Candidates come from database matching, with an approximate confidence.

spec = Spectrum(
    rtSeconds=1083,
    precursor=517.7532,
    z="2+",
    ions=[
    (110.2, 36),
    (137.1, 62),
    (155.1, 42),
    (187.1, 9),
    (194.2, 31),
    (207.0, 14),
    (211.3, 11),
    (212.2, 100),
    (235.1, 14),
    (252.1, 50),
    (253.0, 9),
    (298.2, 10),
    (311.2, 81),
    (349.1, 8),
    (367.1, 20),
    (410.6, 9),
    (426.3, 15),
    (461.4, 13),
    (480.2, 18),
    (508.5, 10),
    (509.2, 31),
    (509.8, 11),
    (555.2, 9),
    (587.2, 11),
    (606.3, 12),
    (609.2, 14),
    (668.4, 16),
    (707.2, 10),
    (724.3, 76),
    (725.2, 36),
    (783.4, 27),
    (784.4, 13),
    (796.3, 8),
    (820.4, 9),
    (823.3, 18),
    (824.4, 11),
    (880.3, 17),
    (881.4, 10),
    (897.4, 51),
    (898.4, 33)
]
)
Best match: HNDLEDVGK[+8.0142], high, 99%
Modified residues: a heavy SILAC label on K9
Formula: C36[13C]6H67N11[15N]2O17
Precursor error: -0.1 ppm
Intensity explained: 83%
Bond coverage: 8 of 8
Protein's organism: Saccharomyces cerevisiae
Assigned peaks:
  212.2 y_2
  311.2 y_3
  724.3 b_6
  137.1 y_1-H2O
  897.4 y_8
  252.1 b_2
  155.1 y_1
  725.2 b_6+i
  898.4 y_8+i
  194.2 y_2-H2O
  509.2 precursor-H2O^2
  783.4 y_7
  367.1 b_3
  823.3 b_7
  480.2 b_4
  880.3 b_8
  668.4 y_6
  426.3 y_4
  235.1 b_2-NH3
  609.2 b_5
  784.4 y_7+i
  824.4 b_7+i
  707.2 b_6-NH3
  881.4 b_8+i
  555.2 y_5
  349.1 b_3-H2O

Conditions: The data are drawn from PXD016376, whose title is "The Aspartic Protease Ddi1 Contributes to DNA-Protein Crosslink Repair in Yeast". In terms of species, the sample is from Saccharomyces cerevisiae. Recorded for this sample: material: chromatin fraction. Protein cleavage by trypsin. Setup: Orbitrap Fusion, HCD. Low-resolution MS/MS; allow 0.5 m/z on fragment masses.